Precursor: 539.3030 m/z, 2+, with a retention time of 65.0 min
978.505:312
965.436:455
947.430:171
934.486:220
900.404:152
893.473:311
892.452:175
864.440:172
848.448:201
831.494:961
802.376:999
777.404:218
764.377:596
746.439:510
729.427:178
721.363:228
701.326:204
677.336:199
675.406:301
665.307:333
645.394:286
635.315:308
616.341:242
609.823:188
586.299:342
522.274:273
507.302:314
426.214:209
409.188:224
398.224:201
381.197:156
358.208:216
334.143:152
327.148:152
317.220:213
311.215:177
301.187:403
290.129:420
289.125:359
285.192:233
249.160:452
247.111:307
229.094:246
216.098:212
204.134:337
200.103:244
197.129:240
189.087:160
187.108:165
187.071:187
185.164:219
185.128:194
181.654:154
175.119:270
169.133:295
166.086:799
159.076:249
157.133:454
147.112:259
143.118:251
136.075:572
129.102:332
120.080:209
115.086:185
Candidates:
1. VM(+15.99)SVSQLIGK 0.90
Modified residues: oxidation on M2 | Molecular formula: C46H84N12O15S | Theoretical neutral mass: 1076.5900 Da | Explained intensity: 18% | Bond coverage: 6 of 9 | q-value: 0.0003 | Protein: Uncharacterized HIT-like protein Rv0759c (Rv0759c, P9WML3) | Taxon: Mycobacterium tuberculosis | Neutral mass: 1076.591 Da
Peak labels:
y8	831.49
y2	204.13
y1-H2O	129.10
p-CH4SO++	507.30
b2	247.11
y6	645.39
y1	147.11
y3	317.22
y2-NH3	187.11
b3	334.14
Apparently also in the isolation window: AAGIVC(+57.02)FGPGK (2+), giving b3 200.10, y3 301.19, y4 358.21, y6 665.31, y7 764.38, y9 934.49

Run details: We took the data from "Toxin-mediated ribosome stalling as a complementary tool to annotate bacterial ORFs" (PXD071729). Taxon: Mycobacterium tuberculosis H37Rv. The proteins had been digested by trypsin. The mass spectrometer used for acquisition was Orbitrap Eclipse.